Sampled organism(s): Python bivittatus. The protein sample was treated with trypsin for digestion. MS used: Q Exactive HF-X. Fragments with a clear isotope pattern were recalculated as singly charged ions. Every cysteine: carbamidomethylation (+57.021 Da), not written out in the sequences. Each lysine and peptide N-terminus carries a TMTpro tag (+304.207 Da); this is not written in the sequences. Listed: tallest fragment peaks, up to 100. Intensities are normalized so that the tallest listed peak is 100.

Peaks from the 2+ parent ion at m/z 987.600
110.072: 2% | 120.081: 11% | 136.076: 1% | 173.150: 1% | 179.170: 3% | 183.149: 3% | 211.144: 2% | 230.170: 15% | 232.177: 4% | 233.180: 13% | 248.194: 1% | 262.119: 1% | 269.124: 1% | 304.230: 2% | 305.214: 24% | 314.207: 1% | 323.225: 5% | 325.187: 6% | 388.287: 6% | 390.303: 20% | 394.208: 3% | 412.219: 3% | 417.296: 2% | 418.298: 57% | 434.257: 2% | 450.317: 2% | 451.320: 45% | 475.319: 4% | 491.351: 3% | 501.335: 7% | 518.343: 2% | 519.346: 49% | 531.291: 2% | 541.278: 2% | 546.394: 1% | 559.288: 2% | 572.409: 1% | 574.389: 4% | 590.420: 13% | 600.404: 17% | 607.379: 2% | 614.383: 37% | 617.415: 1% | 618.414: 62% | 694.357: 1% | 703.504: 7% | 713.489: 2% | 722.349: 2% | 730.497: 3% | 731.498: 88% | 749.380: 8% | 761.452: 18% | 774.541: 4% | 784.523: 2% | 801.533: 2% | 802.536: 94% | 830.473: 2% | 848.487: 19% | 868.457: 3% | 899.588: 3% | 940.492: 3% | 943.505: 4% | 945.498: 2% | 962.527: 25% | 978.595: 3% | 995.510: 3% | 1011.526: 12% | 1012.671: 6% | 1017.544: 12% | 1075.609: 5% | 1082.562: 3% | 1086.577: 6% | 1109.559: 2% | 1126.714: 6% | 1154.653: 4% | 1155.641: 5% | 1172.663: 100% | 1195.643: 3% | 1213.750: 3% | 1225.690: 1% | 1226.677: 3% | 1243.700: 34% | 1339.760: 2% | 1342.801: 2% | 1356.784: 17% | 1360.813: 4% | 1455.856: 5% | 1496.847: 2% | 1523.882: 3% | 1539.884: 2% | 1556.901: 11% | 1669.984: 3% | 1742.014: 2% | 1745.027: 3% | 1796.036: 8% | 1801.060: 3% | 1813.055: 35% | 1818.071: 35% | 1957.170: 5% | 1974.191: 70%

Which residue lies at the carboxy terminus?
Lysine [K].

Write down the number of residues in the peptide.
It contains 12 residues.

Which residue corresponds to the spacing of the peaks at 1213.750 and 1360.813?
For a gap of 147.063, the match is phenylalanine (F), with residue mass 147.068.

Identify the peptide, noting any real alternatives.
LTVLAPINSFYK - secure

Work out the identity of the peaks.
ion	m/z
imm. F	120.081
imm. Y	136.076
internal PI-CO	183.149
internal PI	211.144
cleaved tag	305.214
internal TVL	314.207
internal PIN	325.187
a1	390.303
internal PINS	412.219
b1	418.298
y1	451.320
a2	491.351
b2-H2O	501.335
b2	519.346
internal PINSF	559.288
a3	590.420
b3-H2O	600.404
y2	614.383
b3	618.414
a4	703.504
b4-H2O	713.489
internal PINSFY	722.349
b4	731.498
y3	761.452
a5	774.541
b5-H2O	784.523
b5	802.536
y4-H2O	830.473
y4	848.487
b6	899.588
y5-NH3	945.498
y5	962.527
precursor-H2O++	978.595
b7	1012.671
y6	1075.609
b8	1126.714
y7-H2O	1154.653
y7-NH3	1155.641
y7	1172.663
b9	1213.750
y8-H2O	1225.690
y8-NH3	1226.677
y8	1243.700
y9-NH3	1339.760
b10-H2O	1342.801
y9	1356.784
b10	1360.813
y10	1455.856
b11	1523.882
y11-NH3	1539.884
y11	1556.901
precursor	1974.191

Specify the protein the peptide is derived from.
Transforming growth factor-beta-induced protein ig-h3 (TGFBI, A0A9F2KUR0), residues 405 to 416.

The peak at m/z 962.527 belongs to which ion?
At m/z 962.527 the ion is y5, which denotes the last 5 residues (NSFYK), charge 1+.